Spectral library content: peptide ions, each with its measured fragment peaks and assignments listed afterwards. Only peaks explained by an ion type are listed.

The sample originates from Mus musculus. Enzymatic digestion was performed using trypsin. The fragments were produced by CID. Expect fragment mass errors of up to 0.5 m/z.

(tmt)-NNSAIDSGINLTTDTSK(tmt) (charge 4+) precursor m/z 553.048
- 376.3,1.00 y1
- 463.1,0.53 y2
- 485.7,0.58 b8-18(2+)
- 528.1,0.55 b3-17
- 616.2,0.82 b4
- 639.7,0.43 y10(2+)
- 740.9,0.75 y12(2+)
Est. probability: 0.99

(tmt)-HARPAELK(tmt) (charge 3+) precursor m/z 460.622
- 297.7,0.70 b3(2+) or b6(3+)
- 367.3,0.17 b1
- 376.2,0.46 y1
- 377.2,0.15 y1 M+1
- 393.9,0.41 y5(2+)
- 420.2,0.19 b2-18
- 438.3,0.31 b2
- 446.4,1.00 b6(2+)
- 454.9,0.65 prec-18(3+)
- 489.3,0.62 y2
- 490.2,0.10 y2 M+1
- 502.9,0.17 b7(2+)
- 507.2,0.22 y7(2+)
- 618.2,0.19 y3
- 619.3,0.06 y3 M+1
- 691.2,0.21 b4
- 762.3,0.43 b5
- 786.3,0.39 y5
- 787.3,0.14 y5 M+1
Est. probability: 0.99

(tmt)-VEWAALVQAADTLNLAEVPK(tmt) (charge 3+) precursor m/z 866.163
- 376.2,0.06 y1
- 473.2,0.92 y2
- 474.2,0.25 y2 M+1
- 572.1,0.07 y3
- 701.2,0.07 y4
- 702.3,0.03 y4 M+1
- 772.4,0.07 y5
- 773.5,0.02 y5 M+1
- 800.0,0.02 y13(2+)
- 860.1,0.02 prec-18(3+)
- 899.2,0.04 b6
- 913.5,0.23 b15(2+)
- 939.5,0.03 b16-18(2+)
- 948.5,0.12 b16(2+)
- 998.4,0.08 b7
- 1013.3,0.36 b17(2+)
- 1062.5,1.00 b18(2+)
- 1126.4,0.05 b8
- 1127.4,0.03 b8 M+1
- 1268.5,0.02 b10
- 1269.4,0.02 b10 M+1
- 1597.5,0.02 b13
Est. probability: 0.99

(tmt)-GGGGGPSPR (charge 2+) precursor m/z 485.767
- 158.1,0.04 y1-17
- 175.3,0.08 y1
- 255.2,0.34 y2-17
- 272.3,0.09 y2
- 287.2,0.04 b1
- 341.3,0.05 y3-18
- 401.2,0.03 b3
- 458.3,0.11 b4
- 459.4,0.01 b4 M+1
- 476.9,1.00 prec-18(2+)
- 513.3,0.03 y5
- 515.3,0.22 b5
- 516.3,0.03 b5 M+1
- 570.2,0.03 y6
- 612.4,0.02 b6
- 627.3,0.04 y7
- 671.3,0.12 a7
- 681.3,0.07 b7-18
- 684.3,0.06 y8
- 699.3,0.75 b7
- 700.3,0.15 b7 M+1
- 796.4,0.11 b8
- 797.5,0.04 b8 M+1
Est. probability: 0.99

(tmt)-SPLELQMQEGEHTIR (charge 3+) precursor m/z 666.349
- 385.2,0.27 b5(2+)
- 389.2,0.16 y3
- 449.2,0.11 b6(2+)
- 514.9,0.18 b7(2+)
- 526.1,0.15 y4
- 527.1,0.15 b3
- 528.1,0.06 b3 M+1
- 550.8,0.28 y9(2+)
- 605.8,0.11 y10-18(2+)
- 638.3,0.08 b4-18 or y5-17
- 643.1,0.14 b9(2+)
- 656.2,0.67 b4
- 660.4,1.00 prec-18(3+)
- 712.0,0.40 y6
- 713.2,0.13 y6 M+1
- 769.2,0.24 b5
- 770.1,0.09 b5 M+1
- 804.8,0.16 b12(2+)
- 841.2,0.46 y7
- 897.2,0.35 b6
- 902.8,0.15 b14-18(2+)
- 969.2,0.38 y8
- 970.1,0.13 y8 M+1
- 1100.2,0.24 y9
- 1101.2,0.08 y9 M+1
- 1285.4,0.06 b9
Est. probability: 0.99

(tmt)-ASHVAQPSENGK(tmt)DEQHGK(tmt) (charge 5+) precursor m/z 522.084
- 312.7,0.13 b4(2+)
- 348.3,0.14 b5(2+)
- 412.3,0.27 b6(2+)
- 433.3,0.06 y2
- 497.3,0.03 a3
- 507.3,0.03 b3-18
- 525.2,0.10 b3
- 526.3,0.02 b3 M+1
- 595.4,1.00 y12(3+)
- 632.3,0.30 y13-18(3+)
- 637.0,0.09 b14(3+)
- 661.7,0.42 y14(3+)
Est. probability: 0.99